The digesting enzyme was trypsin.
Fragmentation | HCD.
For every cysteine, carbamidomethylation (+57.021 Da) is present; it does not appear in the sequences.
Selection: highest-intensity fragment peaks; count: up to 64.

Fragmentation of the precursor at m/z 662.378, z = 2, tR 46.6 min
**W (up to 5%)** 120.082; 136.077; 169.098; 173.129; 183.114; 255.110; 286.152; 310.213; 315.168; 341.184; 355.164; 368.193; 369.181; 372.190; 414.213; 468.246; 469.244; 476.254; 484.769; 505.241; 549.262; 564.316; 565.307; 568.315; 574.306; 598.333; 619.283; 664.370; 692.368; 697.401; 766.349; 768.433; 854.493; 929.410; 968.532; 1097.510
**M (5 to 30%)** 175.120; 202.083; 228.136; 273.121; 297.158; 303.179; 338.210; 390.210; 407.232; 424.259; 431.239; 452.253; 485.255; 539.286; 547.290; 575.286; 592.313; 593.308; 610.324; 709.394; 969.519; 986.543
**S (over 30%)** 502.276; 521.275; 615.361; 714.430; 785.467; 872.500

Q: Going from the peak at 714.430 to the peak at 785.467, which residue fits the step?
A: Here the gap is 71.037, a match for alanine (A) with its residue mass of 71.037.

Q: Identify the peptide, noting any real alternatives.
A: [Gln->pyro-Glu]-QLLNSAVIAQQR
Confidence: 0.99

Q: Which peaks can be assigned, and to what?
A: 175.120: y1, 303.179: y2, 431.239: y3, 502.276: y4, 615.361: y5, 714.430: y6, 785.467: y7, 872.500: y8, 986.543: y9, 338.210: b3, 452.253: b4, 539.286: b5, 610.324: b6, 709.394: b7, 286.152: y2-NH3, 414.213: y3-NH3, 485.255: y4-NH3, 598.333: y5-NH3, 697.401: y6-NH3, 768.433: y7-NH3, 854.493: y8-H2O, 968.532: y9-H2O, 969.519: y9-NH3, 484.769: y9-H2O++, 521.275: b5-H2O, 592.313: b6-H2O, 692.368: b7-NH3, 310.213: a3, 424.259: a4, 202.083: internal NS, 228.136: internal LN, 255.110: internal NSA-H2O, 273.121: internal NSA, 297.158: internal LNS-H2O, 315.168: internal LNS, 372.190: internal NSAV

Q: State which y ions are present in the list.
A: y1, y2, y3, y4, y5, y6, y7, y8 and y9.

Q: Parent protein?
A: Rho GTPase-activating protein 7 (DLC1, Q96QB1), residues 224 to 235.

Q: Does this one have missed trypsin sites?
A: No site was missed.

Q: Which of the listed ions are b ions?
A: b3, b4, b5, b6 and b7.